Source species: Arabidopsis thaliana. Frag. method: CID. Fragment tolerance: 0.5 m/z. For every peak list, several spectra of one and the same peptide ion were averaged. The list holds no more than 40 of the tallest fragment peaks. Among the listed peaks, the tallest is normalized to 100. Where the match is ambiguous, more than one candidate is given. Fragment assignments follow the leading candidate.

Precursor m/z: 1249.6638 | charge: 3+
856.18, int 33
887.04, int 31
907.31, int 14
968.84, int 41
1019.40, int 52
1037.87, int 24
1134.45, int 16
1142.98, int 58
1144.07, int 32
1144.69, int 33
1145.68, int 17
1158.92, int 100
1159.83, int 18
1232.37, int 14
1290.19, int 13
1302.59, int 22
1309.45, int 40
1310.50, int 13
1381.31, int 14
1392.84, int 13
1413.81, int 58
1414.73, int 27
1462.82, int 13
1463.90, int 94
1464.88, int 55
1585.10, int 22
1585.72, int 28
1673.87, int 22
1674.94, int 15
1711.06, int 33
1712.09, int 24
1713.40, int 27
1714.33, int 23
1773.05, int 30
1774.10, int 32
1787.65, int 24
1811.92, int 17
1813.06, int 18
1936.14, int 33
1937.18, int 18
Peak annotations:
y9: 1144.69
y12: 1413.81
y15: 1711.06
y15++: 856.18
y16: 1811.92
y18++: 1037.87
y20++: 1142.98
b9: 1392.84
b10: 1463.90
b12: 1673.87
b13: 1773.05
b14: 1936.14
b14++: 968.84
b15++: 1019.40
b21++: 1302.59
b25++: 1585.10
b28++: 1713.40
b18-H2O++: 1158.92
y9 iso1: 1145.68
y12 iso1: 1414.73
b10 iso1: 1464.88
b12 iso1: 1674.94
y15 iso1: 1712.09
b13 iso1: 1774.10
y16 iso1: 1813.06
b14 iso1: 1937.18
Rank 1: [iTRAQ8plex]-VLINNIEEYAPIVYTPTVGLVC[Carbamidomethyl]QNYSGLFR, probable
Formula: C165[13C]7H268N41[15N]O49S | Share of listed intensity explained: 76% | Bonds covered: 10 of 29 | Protein: NAD-dependent malic enzyme 1, mitochondrial (NAD-ME1, Q9SIU0) | Location: 130-159 | Order not shown by the fragments: V1-Y9, P11-I12, P16-V18, G19-V21, C22-Y25, S26-L28, F29-R30